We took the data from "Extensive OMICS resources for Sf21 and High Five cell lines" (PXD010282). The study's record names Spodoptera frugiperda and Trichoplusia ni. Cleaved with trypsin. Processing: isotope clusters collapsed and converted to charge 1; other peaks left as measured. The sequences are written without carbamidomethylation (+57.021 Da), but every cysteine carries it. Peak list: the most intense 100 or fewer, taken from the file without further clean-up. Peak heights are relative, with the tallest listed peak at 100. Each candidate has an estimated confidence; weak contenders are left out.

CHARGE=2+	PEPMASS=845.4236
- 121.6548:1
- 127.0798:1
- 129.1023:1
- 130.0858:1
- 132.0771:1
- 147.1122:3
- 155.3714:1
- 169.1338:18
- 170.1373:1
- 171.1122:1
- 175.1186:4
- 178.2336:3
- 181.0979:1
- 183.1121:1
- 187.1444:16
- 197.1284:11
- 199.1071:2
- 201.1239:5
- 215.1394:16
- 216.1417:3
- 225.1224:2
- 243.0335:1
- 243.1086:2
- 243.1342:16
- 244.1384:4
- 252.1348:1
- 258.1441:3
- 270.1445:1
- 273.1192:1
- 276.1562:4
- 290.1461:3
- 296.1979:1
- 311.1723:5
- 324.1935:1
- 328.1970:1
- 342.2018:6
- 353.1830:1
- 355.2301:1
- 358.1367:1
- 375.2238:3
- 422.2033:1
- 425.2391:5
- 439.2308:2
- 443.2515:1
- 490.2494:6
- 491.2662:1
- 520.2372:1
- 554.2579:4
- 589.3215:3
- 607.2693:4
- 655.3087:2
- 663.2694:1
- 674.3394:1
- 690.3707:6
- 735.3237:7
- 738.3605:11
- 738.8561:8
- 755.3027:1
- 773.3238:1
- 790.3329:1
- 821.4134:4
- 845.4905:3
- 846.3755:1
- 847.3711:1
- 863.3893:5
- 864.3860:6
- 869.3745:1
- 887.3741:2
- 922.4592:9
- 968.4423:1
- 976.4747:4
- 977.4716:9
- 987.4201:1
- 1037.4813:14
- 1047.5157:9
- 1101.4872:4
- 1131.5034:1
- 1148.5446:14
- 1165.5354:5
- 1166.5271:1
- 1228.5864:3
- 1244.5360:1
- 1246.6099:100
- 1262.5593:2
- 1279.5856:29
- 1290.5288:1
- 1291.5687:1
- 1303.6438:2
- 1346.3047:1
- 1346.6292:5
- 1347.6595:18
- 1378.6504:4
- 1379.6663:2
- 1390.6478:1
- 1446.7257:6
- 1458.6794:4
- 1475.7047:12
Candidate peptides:
  TIPVNQDTMTVDVEK [0.99]
PTMs: none; Theoretical neutral mass: 1688.8291 Da; Precursor error: +2.1 ppm; Explained intensity: 39%; Bond coverage: 13 of 14; From protein: sphinganine-1-phosphate aldolase (LOC113500470, A0A7E5W8S1); Residues: 240-254; Precursor neutral mass: 1688.833 Da
Fragment matches:
y1 147.11
y2 276.16
y3 375.22
y4 490.25
y5 589.32
y6 690.37
y7 821.41
y8 922.46
y9 1037.48
y10 1165.54
y11 1279.59
y12 1378.65
y13 1475.70
y13++ 738.36
b2 215.14
y1-H2O 129.10
y1-NH3 130.09
y2-H2O 258.14
y11-NH3 1262.56
y13-NH3 1458.68
b2-H2O 197.13
a2 187.14
internal PVN 311.17
internal NQD 358.14
internal PVNQ 439.23
internal PVNQD 554.26
internal PVNQDT 655.31
b2 isotope 216.14
y13++ isotope 738.86